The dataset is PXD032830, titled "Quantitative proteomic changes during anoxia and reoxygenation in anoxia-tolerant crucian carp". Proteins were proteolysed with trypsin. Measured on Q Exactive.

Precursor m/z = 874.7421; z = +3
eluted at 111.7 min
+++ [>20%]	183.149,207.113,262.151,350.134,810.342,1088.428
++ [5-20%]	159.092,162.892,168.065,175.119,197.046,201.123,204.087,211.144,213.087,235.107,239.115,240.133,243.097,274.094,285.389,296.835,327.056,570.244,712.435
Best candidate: AYDLLPIENDVYKYDTSGMGDSR (0.90)
Formula: C114H172N28O41S; Monoisotopic mass: 2621.1955 Da; Share of listed intensity explained: 63%; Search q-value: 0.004
Ion assignments: 175.12: y1, 262.15: y2, 810.34: y8, 1088.43: y10, 235.11: b2, 350.13: b3, 207.11: a2, 183.15: int LP-CO, 211.14: int LP